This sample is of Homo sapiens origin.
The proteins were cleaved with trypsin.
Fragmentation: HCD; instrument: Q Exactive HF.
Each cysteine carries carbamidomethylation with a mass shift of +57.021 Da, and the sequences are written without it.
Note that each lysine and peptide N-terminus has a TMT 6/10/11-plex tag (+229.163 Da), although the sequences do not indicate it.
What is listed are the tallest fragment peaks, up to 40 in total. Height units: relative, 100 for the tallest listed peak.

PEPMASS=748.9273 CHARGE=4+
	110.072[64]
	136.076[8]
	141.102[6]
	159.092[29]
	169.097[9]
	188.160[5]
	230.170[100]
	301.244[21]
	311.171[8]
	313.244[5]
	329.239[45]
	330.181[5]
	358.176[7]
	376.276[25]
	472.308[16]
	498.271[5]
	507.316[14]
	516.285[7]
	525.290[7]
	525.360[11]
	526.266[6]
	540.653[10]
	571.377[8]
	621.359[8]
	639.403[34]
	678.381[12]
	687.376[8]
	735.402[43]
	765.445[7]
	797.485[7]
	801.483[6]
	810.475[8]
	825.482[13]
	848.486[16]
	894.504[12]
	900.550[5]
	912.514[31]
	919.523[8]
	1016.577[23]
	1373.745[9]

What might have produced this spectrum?
VPVNWSHVNKPPYPALGGNMK (99%)

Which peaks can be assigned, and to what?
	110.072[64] Imm-H
	136.076[8] Imm-Y
	141.102[6] PA-CO internal
	159.092[29] Imm-W
	169.097[9] PA internal
	188.160[5] unassigned
	230.170[100] whole tag
	301.244[21] a1
	311.171[8] PVN internal
	313.244[5] unassigned
	329.239[45] b1
	330.181[5] unassigned
	358.176[7] PPY internal
	376.276[25] y1
	472.308[16] NK internal
	498.271[5] unassigned
	507.316[14] y2
	516.285[7] b7-H2O++
	525.290[7] b7++
	525.360[11] b3
	526.266[6] PPYPA internal
	540.653[10] b10+++
	571.377[8] VNK internal
	621.359[8] y3
	639.403[34] b4
	678.381[12] y4
	687.376[8] y11++
	735.402[43] y5
	765.445[7] unassigned
	797.485[7] a5
	801.483[6] unassigned
	810.475[8] b10++
	825.482[13] b5
	848.486[16] y6
	894.504[12] b6-H2O
	900.550[5] unassigned
	912.514[31] b6
	919.523[8] y7
	1016.577[23] y8
	1373.745[9] y11

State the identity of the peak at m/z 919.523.
The peak at m/z 919.523 belongs to y7, i.e. the last 7 residues (ALGGNMK), charge 1+.

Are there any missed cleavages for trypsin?
None.

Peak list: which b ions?
b1, b3, b4, b5, b6, b7 and b10.